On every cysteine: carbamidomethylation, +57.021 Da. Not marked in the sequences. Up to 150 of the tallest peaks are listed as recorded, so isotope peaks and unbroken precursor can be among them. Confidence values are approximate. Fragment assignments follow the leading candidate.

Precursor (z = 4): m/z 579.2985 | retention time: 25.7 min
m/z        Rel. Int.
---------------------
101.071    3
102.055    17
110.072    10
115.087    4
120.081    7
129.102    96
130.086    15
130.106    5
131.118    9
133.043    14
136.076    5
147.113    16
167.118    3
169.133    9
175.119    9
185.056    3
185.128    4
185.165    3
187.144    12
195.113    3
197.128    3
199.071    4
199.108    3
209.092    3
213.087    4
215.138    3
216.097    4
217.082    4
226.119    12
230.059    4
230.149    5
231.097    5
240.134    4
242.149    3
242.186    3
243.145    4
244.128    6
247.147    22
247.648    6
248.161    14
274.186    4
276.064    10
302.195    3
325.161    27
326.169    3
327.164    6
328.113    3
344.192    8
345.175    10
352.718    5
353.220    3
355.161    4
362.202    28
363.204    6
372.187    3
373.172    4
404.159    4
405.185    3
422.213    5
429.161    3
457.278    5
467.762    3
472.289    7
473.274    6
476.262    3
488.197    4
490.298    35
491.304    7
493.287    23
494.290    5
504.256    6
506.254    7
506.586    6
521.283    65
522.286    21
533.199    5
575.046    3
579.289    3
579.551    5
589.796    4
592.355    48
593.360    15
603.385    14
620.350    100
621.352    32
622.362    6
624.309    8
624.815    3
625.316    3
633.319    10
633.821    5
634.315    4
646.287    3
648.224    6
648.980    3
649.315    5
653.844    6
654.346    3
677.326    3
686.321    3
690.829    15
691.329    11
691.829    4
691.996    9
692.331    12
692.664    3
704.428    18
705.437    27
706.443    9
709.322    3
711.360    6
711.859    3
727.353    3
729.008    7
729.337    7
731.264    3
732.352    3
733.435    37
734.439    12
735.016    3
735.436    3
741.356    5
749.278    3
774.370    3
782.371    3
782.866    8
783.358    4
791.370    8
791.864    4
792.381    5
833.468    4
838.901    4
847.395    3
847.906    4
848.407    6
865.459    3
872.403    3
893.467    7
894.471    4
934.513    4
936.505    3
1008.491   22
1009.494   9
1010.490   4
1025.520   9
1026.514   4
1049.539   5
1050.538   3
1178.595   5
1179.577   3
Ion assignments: y1 = 147.113, y2 = 248.161, y3 = 362.202, y4 = 490.298, y5 = 603.385, y5++ = 302.195, y6 = 704.428, y6++ = 352.718, y7 = 833.468, y8 = 934.513, y8++ = 467.762, y9 = 1049.539, y10 = 1178.595, y10++ = 589.796, y11++ = 653.844, y12++ = 711.360, y13++ = 791.370, y14++ = 847.906, b3 = 325.161, b4 = 422.213, b5 = 521.283, b6 = 620.350, b7 = 733.435, b8 = 893.467, b9 = 1008.491, b11++ = 633.319, b12++ = 690.829, b13++ = 741.356, y1-H2O = 129.102, y1-NH3 = 130.086, y2-H2O = 230.149, y3-H2O = 344.192, y3-NH3 = 345.175, y4-H2O = 472.289, y4-NH3 = 473.274, y13-H2O++ = 782.371, y13-NH3++ = 782.866, y14-H2O++ = 838.901, b4-NH3 = 405.185, b5-NH3 = 504.256, b11-H2O++ = 624.309, b13-H2O++ = 732.352, b15-H2O++ = 847.395, a5 = 493.287, a6 = 592.355, a7 = 705.437, precursor-NH3++++ = 575.046, PV-CO internal = 169.133, TI-CO internal = 187.144, PV internal = 197.128, DT-H2O internal = 199.071, TE-H2O internal = 213.087, TI internal = 215.138, NT internal = 216.097, DT internal = 217.082, TE internal = 231.097, IK internal = 242.186, KN internal = 243.145, DK internal = 244.128, CD internal = 276.064, DKE-H2O internal = 355.161, DKE internal = 373.172, CDK internal = 404.159, TIKN internal = 457.278, DKED internal = 488.197, CDKE internal = 533.199, immonium Q = 101.071, immonium E = 102.055, immonium C(cam) = 133.043, y1-H2O isotope = 130.106, y6++ isotope = 353.220, y3 isotope = 363.204, y4 isotope = 491.304, a5 isotope = 494.290, b5 isotope = 522.286, a6 isotope = 593.360, b6 isotope = 621.352, b11-H2O++ isotope = 624.815, b11-H2O++ 2nd isotope = 625.316, b11++ isotope = 633.821, y11++ isotope = 654.346, b12++ isotope = 691.329, b12++ 2nd isotope = 691.829, a7 isotope = 706.443, y12++ isotope = 711.859, b7 isotope = 734.439, b7 2nd isotope = 735.436, y14++ isotope = 848.407, b8 isotope = 894.471, b9 isotope = 1009.494, b9 2nd isotope = 1010.490, y9 isotope = 1050.538
Possible peptides:
1. [Gln->pyro-Glu]-QGRPVVICDKEDTETIKNTK, probability 99%
PTMs: cyclisation to pyroglutamate on the N-terminus
Formula: C97H164N28O35S
Theoretical neutral mass: 2313.1635 Da
Error: +0.6 ppm
Explained intensity: 79%
Protein: Glutamine--fructose-6-phosphate aminotransferase [isomerizing] 1 (GFPT1, Q06210)
Location: 631-650
Taxon: Homo sapiens
Observed mass: 2313.165 Da
Residues whose order the peaks leave open: Q1-R3

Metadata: The sample derives from Homo sapiens. Experimental condition: material: primary fibroblasts; treatment: untreated control; extract: cytoplasmic fraction; method: LC-MS/MS data-dependent, Q Exactive, label-free. Proteolysis: trypsin. Tandem mass spectra were obtained by HCD.